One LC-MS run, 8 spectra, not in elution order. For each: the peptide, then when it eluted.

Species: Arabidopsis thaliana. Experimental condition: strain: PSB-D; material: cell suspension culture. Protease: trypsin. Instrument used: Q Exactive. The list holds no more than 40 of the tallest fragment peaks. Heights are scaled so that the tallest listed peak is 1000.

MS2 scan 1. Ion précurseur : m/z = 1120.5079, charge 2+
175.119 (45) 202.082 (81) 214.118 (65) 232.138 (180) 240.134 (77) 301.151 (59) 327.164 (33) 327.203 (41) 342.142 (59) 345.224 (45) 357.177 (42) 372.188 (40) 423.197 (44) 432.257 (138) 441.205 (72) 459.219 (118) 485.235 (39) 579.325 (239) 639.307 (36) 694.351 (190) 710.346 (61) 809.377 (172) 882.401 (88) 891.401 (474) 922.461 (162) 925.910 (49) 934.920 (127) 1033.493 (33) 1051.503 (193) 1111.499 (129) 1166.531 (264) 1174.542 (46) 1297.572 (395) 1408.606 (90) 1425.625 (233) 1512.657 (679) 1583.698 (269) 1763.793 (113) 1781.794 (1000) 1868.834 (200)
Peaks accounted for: 175.119 [y1]; 232.138 [y2]; 345.224 [y3]; 432.257 [y4]; 579.325 [y5]; 694.351 [y6]; 809.377 [y7]; 922.461 [y8]; 1051.503 [y9]; 1166.531 [y10]; 1297.572 [y11]; 1425.625 [y12]; 1512.657 [y13]; 1583.698 [y14]; 1781.794 [y16]; 891.401 [y16++]; 1868.834 [y17]; 934.920 [y17++]; 372.188 [b4]; 459.219 [b5]; 1033.493 [y9-H2O]; 1408.606 [y12-NH3]; 1763.793 [y16-H2O]; 882.401 [y16-H2O++]; 925.910 [y17-H2O++]; 240.134 [b3-H2O]; 441.205 [b5-H2O]; 639.307 [b7-H2O]; 710.346 [b8-H2O]; 1111.499 [parent-H2O++]; 202.082 [int. NS]; 214.118 [int. VN]; 301.151 [int. SVN]; 357.177 [int. SPTA]; 485.235 [int. PTASQ]
Candidate: ASVNSPTASQMDELDDFSIGR
Conf.: 0.99
Other contenders: none
tR = 38.2 min

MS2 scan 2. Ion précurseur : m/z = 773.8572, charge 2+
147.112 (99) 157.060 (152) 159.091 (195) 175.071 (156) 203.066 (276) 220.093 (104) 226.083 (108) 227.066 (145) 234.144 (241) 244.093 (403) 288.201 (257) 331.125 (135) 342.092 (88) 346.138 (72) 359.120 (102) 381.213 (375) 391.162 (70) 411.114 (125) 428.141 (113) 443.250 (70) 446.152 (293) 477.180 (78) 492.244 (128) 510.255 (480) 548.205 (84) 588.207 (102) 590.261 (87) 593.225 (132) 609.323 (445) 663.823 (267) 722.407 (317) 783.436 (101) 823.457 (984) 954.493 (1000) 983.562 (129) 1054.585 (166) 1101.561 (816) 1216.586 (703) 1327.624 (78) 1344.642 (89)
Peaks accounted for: 147.112 [y1]; 234.144 [y2]; 381.213 [y3]; 510.255 [y4]; 609.323 [y5]; 722.407 [y6]; 823.457 [y7]; 954.493 [y8]; 1101.561 [y9]; 1216.586 [y10]; 1344.642 [y11]; 203.066 [b2]; 331.125 [b3]; 446.152 [b4]; 593.225 [b5]; 492.244 [y4-H2O]; 1327.624 [y11-NH3]; 663.823 [y11-H2O++]; 428.141 [b4-H2O]; 175.071 [a2]; 244.093 [int. DQ]; 359.120 [int. DQD]; 391.162 [int. QDF]; 443.250 [int. TLVE]
Candidate: SDQDFMTLVEFSK
Conf.: 0.99
Other contenders: none
tR = 42.1 min

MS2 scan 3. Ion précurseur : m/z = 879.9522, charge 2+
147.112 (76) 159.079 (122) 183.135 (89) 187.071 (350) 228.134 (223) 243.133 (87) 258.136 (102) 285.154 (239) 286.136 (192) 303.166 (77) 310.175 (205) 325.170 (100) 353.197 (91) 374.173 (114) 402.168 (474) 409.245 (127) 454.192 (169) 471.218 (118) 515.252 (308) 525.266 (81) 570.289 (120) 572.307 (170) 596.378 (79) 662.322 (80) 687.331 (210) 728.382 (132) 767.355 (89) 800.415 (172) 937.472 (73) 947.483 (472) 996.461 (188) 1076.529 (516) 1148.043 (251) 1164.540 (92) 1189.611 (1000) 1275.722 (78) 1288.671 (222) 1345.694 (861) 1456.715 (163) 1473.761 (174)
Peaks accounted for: 147.112 [y1]; 310.175 [y2]; 409.245 [y3]; 572.307 [y4]; 687.331 [y5]; 800.415 [y6]; 947.483 [y7]; 1076.529 [y8]; 1189.611 [y9]; 1288.671 [y10]; 1345.694 [y11]; 1473.761 [y12]; 187.071 [b2]; 286.136 [b3]; 471.218 [b5]; 570.289 [b6]; 1456.715 [y12-NH3]; 728.382 [y12-H2O++]; 454.192 [b5-NH3]; 228.134 [int. VQ]; 243.133 [int. LE]; 285.154 [int. VQG]
Candidate: GEVQGVLEFIDYVYK
Conf.: 0.99
Other contenders: none
tR = 48.2 min

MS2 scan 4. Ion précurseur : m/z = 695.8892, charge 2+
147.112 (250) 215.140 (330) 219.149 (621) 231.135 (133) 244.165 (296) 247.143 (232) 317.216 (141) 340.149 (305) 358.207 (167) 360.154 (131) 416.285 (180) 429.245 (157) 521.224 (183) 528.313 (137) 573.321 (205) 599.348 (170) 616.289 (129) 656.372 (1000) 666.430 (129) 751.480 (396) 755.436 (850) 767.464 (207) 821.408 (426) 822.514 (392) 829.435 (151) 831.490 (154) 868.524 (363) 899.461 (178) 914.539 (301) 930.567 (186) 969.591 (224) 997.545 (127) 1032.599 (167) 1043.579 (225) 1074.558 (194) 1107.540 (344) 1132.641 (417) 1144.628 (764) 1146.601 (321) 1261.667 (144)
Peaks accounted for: 147.112 [y1]; 317.216 [y3]; 416.285 [y4]; 666.430 [y6]; 767.464 [y7]; 914.539 [y8]; 1043.579 [y9]; 1144.628 [y10]; 247.143 [b2]; 1074.558 [b9]; 219.149 [a2]
Candidate: VFTEFTHIVAVK
Conf.: 0.99
Other contenders: none
tR = 34.6 min

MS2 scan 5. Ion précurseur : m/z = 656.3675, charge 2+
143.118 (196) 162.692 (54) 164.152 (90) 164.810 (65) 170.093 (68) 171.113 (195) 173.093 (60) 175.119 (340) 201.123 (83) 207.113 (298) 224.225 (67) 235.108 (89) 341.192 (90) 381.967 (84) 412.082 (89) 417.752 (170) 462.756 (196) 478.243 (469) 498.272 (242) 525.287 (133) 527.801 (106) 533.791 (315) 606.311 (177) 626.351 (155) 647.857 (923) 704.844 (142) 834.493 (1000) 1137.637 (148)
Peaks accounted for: 175.119 [y1]; 525.287 [y5]; 834.493 [y8]; 417.752 [y8++]; 235.108 [b2]; 478.243 [b4]; 462.756 [b8++]; 498.272 [b9++]; 533.791 [b10++]; 207.113 [a2]; 647.857 [parent-NH3++]; 341.192 [int. SRP]
Candidate: SFSRPVLHAAAR
Conf.: 0.99
Other contenders: none
tR = 23.4 min

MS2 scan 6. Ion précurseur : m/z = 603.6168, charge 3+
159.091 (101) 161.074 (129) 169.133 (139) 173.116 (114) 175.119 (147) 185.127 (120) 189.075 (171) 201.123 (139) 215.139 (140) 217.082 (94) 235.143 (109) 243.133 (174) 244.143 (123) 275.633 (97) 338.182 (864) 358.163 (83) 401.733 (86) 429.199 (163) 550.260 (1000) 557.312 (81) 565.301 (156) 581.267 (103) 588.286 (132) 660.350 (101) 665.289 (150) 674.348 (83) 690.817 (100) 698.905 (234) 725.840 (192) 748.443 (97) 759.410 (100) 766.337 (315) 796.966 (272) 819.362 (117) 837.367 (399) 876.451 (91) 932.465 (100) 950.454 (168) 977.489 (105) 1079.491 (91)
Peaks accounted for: 175.119 [y1]; 338.182 [y2]; 550.260 [y4]; 275.633 [y4++]; 665.289 [y5]; 766.337 [y6]; 837.367 [y7]; 950.454 [y8]; 1079.491 [y9]; 819.362 [y7-H2O]; 588.286 [y10-NH3++]; 161.074 [a2]; 185.127 [int. AL]; 215.139 [int. IE-CO]; 217.082 [int. TD]; 243.133 [int. IE]; 358.163 [int. IED]; 429.199 [int. IEDA]
Candidate: GMIEDALEIATDPDYR
Conf.: 0.99
Other contenders: none
tR = 45.0 min

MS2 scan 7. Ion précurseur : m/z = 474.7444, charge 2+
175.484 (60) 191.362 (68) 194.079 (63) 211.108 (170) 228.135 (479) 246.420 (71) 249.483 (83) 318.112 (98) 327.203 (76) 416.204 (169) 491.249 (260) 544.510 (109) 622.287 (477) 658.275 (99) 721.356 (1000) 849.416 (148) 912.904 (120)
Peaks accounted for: 491.249 [y5]; 622.287 [y6]; 721.356 [y7]; 849.416 [y8]; 228.135 [b2]; 327.203 [b3]; 416.204 [y8-H2O++]; 211.108 [b2-NH3]; 318.112 [int. MAD]
Candidate: VQVMADASK
Conf.: 0.99
Other contenders: none
tR = 19.6 min

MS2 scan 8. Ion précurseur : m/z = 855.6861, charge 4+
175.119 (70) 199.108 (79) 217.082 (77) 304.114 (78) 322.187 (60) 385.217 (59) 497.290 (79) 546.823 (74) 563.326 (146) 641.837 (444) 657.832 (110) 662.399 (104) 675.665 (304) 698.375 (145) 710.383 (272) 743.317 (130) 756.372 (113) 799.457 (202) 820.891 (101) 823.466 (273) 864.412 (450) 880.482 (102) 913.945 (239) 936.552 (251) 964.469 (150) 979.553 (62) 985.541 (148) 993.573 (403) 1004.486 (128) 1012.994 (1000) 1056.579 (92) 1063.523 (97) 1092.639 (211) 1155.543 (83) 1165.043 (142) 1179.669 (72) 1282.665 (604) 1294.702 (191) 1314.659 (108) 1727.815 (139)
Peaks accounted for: 175.119 [y1]; 322.187 [y2]; 563.326 [y4]; 662.399 [y5]; 799.457 [y6]; 985.541 [y7]; 1056.579 [y8]; 1282.665 [y10]; 641.837 [y10++]; 756.372 [y12++]; 820.891 [y13++]; 1727.815 [y14]; 864.412 [y14++]; 913.945 [y15++]; 964.469 [y16++]; 1012.994 [y17++]; 675.665 [y17+++]; 1063.523 [y18++]; 385.217 [b3]; 710.383 [b6]; 823.466 [b7]; 936.552 [b8]; 993.573 [b9]; 497.290 [b9++]; 1092.639 [b10]; 546.823 [b10++]; 1179.669 [b11]; 1294.702 [b12]; 698.375 [b13++]; 1004.486 [y17-NH3++]; 1155.543 [y20-H2O++]; 199.108 [int. TP]; 217.082 [int. DT]; 304.114 [int. SDT]
Candidate: IDRIPDILGVSDTPTVSENDPEAWHVQIFR
Conf.: 0.99
Other contenders: none
tR = 44.8 min